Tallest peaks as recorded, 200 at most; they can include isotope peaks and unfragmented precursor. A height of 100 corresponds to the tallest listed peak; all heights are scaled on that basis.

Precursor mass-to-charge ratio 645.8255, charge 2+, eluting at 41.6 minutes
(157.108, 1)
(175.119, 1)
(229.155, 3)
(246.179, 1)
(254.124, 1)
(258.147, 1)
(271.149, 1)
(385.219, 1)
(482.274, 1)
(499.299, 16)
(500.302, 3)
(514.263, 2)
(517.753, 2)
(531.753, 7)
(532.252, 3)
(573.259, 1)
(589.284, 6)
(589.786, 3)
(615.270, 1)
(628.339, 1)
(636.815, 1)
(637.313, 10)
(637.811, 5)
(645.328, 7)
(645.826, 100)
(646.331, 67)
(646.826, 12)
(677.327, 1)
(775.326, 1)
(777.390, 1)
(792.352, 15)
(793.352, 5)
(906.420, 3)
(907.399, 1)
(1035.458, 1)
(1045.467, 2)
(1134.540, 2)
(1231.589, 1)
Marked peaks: 229.155 = y2; 499.299 = y4; 777.390 = y6; 906.420 = y7; 1134.540 = y9; 385.219 = b3; 514.263 = b4; 677.327 = b5; 792.352 = b6; 531.753 = b8^2; 482.274 = y4-NH3; 775.326 = b6-NH3; 1045.467 = b8-NH3; 636.815 = p-H2O^2; 637.313 = p-NH3^2; 645.826 = p^2; 271.149 = internal-NR; 500.302 = y4 M+1; 532.252 = b8^2 M+1; 637.811 = p-NH3^2 M+1; 646.331 = p^2 M+1; 646.826 = p^2 M+2; 793.352 = b6 M+1
Interpretation: RVEEYDNRPL
Probability correct: 99%
Other contenders: nothing close
PTMs: none; Monoisotopic mass: 1289.6364 Da; Matched intensity: 90%; Bond coverage: 6 of 9; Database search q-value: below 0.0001; From protein: Lipopolysaccharide assembly protein A domain-containing protein (aq_1558, O67508); Location: 356-365; Protein's organism: Aquifex aeolicus; Order not shown by the fragments: V2-E3, N7-R8, P9-L10

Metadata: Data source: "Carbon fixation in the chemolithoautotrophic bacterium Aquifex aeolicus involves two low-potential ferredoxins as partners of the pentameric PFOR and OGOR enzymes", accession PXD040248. Derived from Aquifex aeolicus. The sample: strain: VF5; material: cells; medium: SME mineral medium with thiosulfate under H2/CO2; time: late exponential phase; extract: total protein extract (5% SDS), S-Trap digestion. The protein sample was treated with trypsin for digestion. Spectra were acquired by HCD fragmentation; the instrument was Q Exactive.